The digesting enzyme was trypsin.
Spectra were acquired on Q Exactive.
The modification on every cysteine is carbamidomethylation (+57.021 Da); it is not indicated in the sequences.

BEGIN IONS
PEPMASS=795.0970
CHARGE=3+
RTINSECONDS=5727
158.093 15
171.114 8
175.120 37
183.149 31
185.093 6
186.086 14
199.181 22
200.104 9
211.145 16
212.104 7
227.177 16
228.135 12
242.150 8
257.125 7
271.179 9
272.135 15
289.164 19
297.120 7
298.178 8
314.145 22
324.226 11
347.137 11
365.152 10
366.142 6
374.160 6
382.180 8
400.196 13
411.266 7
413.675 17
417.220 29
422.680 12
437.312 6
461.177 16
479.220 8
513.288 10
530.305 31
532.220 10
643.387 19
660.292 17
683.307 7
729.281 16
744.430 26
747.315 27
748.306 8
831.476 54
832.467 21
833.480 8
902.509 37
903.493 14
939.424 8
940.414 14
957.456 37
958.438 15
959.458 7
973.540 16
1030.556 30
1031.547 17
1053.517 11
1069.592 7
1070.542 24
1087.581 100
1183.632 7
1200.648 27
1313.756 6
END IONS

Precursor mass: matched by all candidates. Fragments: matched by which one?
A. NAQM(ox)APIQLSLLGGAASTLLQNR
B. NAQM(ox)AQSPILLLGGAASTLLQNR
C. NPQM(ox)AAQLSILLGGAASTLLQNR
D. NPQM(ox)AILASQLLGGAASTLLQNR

B; NAQM(ox)AQSPILLLGGAASTLLQNR. For the b and y ions, the match counts are 19 for A, 21 for B, 17 for C and 16 for D.

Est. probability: 0.99
What each peak is: 175.120 -> y1, 289.164 -> y2, 417.220 -> y3, 530.305 -> y4, 643.387 -> y5, 744.430 -> y6, 831.476 -> y7, 902.509 -> y8, 973.540 -> y9, 1030.556 -> y10, 1087.581 -> y11, 1200.648 -> y12, 1313.756 -> y13, 186.086 -> b2, 314.145 -> b3, 461.177 -> b4, 532.220 -> b5, 747.315 -> b7, 957.456 -> b9, 1070.542 -> b10, 1183.632 -> b11, 272.135 -> y2-NH3, 400.196 -> y3-NH3, 513.288 -> y4-NH3, 1069.592 -> y11-H2O, 297.120 -> b3-NH3, 939.424 -> b9-H2O, 940.414 -> b9-NH3, 1053.517 -> b10-NH3, 158.093 -> a2, 171.114 -> int LG, 183.149 -> int PI-CO, 185.093 -> int SP, 199.181 -> int IL-CO, 200.104 -> int AQ, 211.145 -> int PI, 227.177 -> int IL, 228.135 -> int LGG, 242.150 -> int LQ, 257.125 -> int GGAA, 298.178 -> int SPI, 324.226 -> int PIL, 347.137 -> int AQM(ox), 437.312 -> int PILL